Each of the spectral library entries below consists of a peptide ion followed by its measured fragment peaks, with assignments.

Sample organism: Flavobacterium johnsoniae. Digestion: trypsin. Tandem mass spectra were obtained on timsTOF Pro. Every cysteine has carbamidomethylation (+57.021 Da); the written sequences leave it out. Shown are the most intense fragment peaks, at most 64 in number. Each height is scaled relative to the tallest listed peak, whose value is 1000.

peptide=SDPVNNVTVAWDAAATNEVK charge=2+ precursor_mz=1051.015
283.171 (11)
487.221 (11)
489.268 (15) "y4"
513.237 (22) "b5"
627.272 (17) "b6"
661.347 (13) "y6"
695.339 (10)
709.320 (51) "b7-NH3"
726.342 (75) "b7"
732.399 (22) "y7"
766.378 (11)
806.436 (10)
822.386 (11)
827.397 (40) "b8"
840.899 (15)
899.484 (11)
907.469 (26)
908.450 (69) "b9-H2O"
911.816 (11)
918.452 (34) "y9"
926.438 (77)
927.453 (21)
929.767 (11)
931.413 (16)
952.467 (13)
979.452 (16)
994.443 (10)
997.491 (15) "b10"
1001.866 (10)
1007.749 (14)
1025.855 (11)
1028.926 (11)
1030.927 (13)
1038.987 (13)
1043.001 (20)
1052.826 (22)
1104.549 (31) "y10"
1151.560 (11)
1175.568 (81) "y11"
1183.572 (28) "b11"
1274.653 (14) "y12"
1278.611 (13)
1375.684 (13) "y13"
1898.955 (134) "y18"
2082.988 (140)
2093.989 (47)
2101.014 (1000) "p"
Chance of being right: 0.99

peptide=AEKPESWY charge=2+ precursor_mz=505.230
294.144 (116)
314.137 (241) "int PES"
328.039 (116)
329.811 (70)
346.624 (235)
351.134 (88)
367.625 (209)
369.154 (122)
369.218 (173)
381.170 (120)
391.888 (58)
397.207 (161)
400.695 (116)
416.222 (163)
417.143 (83)
428.185 (93)
439.238 (172)
443.230 (138)
450.214 (205)
454.414 (82)
457.216 (209)
470.200 (217)
472.221 (138)
478.238 (45)
489.474 (304)
493.729 (253)
500.214 (236) "int PESW"
501.209 (89)
520.232 (258)
553.259 (121)
555.287 (128) "b5"
560.707 (122)
582.305 (141)
600.320 (323)
610.294 (270)
611.288 (107)
615.307 (154)
628.325 (85)
629.316 (128)
635.275 (113)
639.300 (153)
642.311 (428) "b6"
662.320 (166)
663.270 (133) "y5-H2O"
664.359 (76)
681.283 (255) "y5"
683.295 (73)
701.301 (140)
712.377 (182)
721.314 (179)
725.232 (205)
768.348 (119)
785.361 (66)
798.381 (113)
801.408 (144)
809.387 (1000) "y6"
813.412 (176)
828.373 (516) "b7"
829.398 (49)
923.439 (25)
938.440 (163) "y7"
1031.538 (31)
1039.523 (26)
1049.605 (137)
Chance of being right: 0.90